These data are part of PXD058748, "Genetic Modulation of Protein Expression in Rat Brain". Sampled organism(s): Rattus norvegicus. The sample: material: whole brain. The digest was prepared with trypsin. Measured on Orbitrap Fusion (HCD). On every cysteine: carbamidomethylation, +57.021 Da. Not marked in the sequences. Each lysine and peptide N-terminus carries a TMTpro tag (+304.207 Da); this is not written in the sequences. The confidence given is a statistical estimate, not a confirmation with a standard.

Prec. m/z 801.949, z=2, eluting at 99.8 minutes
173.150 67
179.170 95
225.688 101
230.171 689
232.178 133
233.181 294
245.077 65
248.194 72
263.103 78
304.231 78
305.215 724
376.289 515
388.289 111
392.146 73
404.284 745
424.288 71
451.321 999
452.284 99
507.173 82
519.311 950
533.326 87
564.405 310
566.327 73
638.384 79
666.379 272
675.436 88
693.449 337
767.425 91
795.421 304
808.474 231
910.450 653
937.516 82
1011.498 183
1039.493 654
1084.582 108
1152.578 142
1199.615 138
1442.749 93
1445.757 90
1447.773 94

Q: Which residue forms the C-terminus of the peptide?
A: That is lysine (K).

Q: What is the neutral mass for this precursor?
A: The calculation (m/z − 1.00728) × 2 returns 1601.883 Da.

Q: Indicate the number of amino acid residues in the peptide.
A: Residues: 8.

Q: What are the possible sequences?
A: VDFEDEIK [99%]

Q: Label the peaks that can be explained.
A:
* 451.321 = y1
* 564.405 = y2
* 693.449 = y3
* 808.474 = y4
* 937.516 = y5
* 1084.582 = y6
* 1199.615 = y7
* 404.284 = b1
* 519.311 = b2
* 666.379 = b3
* 795.421 = b4
* 910.450 = b5
* 1039.493 = b6
* 1152.578 = b7
* 675.436 = y3-H2O
* 376.289 = a1
* 638.384 = a3
* 767.425 = a4
* 1011.498 = a6
* 245.077 = ED internal
* 263.103 = DF internal
* 392.146 = DFE internal
* 507.173 = DFED internal
* 305.215 = tag ion

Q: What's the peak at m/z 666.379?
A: m/z 666.379: b3, the first 3 residues (VDF), charge 1+.

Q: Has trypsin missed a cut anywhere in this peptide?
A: Zero.

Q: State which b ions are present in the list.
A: b1, b2, b3, b4, b5, b6 and b7.

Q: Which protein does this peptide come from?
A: WD repeat-containing protein 48 (Wdr48, A6I3Y0), residues 401 to 408.